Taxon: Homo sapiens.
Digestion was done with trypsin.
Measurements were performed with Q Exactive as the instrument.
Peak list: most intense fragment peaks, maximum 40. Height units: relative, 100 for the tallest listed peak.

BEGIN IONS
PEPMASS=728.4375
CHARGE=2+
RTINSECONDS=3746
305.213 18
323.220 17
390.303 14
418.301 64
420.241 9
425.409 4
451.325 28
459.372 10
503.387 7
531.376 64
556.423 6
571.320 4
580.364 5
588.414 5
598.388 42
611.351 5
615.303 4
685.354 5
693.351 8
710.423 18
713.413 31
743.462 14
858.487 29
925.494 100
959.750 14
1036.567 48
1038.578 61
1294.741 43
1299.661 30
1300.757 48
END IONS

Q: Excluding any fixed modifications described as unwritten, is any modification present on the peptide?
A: Yes. To be listed: a TMTpro tag on the N-terminus and a TMTpro tag on K7.

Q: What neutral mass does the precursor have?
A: Mass (neutral) 1454.860 Da, computed as (m/z − 1.00728) × 2.

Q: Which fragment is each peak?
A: 305.213 is intact tag; 390.303 is a1; 418.301 is b1; 451.325 is y1; 503.387 is a2; 598.388 is y2; 713.413 is y3; 743.462 is b4; 858.487 is b5; 925.494 is y5; 1038.578 is y6

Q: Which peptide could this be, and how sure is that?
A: (+304.21)-LLPDDFK(+304.21) (high) or (+304.21)-LIPDDFK(+304.21) (very low)
The sequence fits with Ile and with Leu.

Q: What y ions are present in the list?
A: y1, y2, y3, y5 and y6.